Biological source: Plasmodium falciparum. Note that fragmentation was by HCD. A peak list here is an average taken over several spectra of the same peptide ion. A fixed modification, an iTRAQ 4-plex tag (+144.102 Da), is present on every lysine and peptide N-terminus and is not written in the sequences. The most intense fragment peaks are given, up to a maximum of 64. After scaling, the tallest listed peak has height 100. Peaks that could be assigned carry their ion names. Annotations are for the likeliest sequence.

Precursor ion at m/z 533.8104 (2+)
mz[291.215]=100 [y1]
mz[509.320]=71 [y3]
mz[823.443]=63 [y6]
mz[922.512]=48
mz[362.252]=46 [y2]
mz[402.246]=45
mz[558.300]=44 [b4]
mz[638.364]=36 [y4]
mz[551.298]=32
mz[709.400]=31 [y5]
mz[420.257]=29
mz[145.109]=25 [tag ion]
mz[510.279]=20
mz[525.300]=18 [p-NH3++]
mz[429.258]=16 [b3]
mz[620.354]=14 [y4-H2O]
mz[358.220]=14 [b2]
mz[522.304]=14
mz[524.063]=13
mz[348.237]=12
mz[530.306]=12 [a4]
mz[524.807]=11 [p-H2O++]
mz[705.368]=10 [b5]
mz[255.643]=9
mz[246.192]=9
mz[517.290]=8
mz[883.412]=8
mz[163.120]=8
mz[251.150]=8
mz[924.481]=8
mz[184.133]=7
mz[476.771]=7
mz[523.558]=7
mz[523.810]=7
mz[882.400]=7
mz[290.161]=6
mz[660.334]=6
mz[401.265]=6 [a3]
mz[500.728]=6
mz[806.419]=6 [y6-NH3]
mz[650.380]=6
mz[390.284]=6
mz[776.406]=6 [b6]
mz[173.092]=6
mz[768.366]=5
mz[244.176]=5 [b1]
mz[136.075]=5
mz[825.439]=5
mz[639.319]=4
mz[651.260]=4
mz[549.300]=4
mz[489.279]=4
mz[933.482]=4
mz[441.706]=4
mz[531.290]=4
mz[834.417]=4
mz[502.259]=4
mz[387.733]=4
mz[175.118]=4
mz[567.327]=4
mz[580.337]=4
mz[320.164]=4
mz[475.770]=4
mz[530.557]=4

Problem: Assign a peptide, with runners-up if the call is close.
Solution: VNAEFAK
Posterior probability: 0.99
Next best: none close

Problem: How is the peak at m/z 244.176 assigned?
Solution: For m/z 244.176, the assignment is b1: the first residue (V), charge 1+.